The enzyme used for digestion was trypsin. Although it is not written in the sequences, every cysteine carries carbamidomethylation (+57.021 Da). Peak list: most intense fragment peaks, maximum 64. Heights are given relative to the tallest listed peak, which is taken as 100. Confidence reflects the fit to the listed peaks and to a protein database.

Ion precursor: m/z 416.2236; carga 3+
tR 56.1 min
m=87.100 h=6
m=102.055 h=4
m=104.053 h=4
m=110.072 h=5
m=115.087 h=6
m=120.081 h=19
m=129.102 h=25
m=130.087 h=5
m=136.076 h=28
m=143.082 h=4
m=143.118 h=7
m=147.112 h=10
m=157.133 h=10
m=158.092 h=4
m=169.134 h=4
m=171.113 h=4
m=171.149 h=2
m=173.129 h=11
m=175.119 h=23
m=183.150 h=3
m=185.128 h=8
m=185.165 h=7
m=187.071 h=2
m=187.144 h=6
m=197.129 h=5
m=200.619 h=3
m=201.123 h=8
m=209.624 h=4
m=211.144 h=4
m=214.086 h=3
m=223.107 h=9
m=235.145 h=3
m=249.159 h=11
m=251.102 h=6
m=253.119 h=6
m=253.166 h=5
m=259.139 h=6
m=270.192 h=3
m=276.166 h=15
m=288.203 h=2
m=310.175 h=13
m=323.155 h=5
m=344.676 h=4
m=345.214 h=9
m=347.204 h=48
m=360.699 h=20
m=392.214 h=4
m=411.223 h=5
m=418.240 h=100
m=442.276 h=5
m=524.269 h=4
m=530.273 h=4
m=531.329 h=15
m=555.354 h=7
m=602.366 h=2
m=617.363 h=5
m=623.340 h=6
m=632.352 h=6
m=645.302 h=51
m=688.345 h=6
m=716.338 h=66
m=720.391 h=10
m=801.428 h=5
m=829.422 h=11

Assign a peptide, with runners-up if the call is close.
LRMEDALAATR
Probability: 0.99

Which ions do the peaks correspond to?
102.06  imm(E)
104.05  imm(M)
115.09  int(AA-CO)
143.08  int(AA)
157.13  int(AL-CO)
158.09  y1-NH3
175.12  y1
185.13  int(AL)
187.07  int(DA)
200.62  y4-H2O 2+
209.62  y4 2+
253.17  b2-NH3
259.14  y2-NH3
270.19  b2
276.17  y2
323.16  b5 2+
347.20  y3
418.24  y4
530.27  b4
531.33  y5
602.37  y6
645.30  b5
688.35  a6
716.34  b6
801.43  a7
829.42  b7

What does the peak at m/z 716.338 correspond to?
m/z 716.338 is labelled b6, which refers to the first 6 residues (LRMEDA), charge 1+.

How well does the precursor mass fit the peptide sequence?
Referenced to the computed m/z of 416.2239, the error is -0.8 ppm.

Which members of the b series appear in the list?
b2, b4, b5, b6 and b7.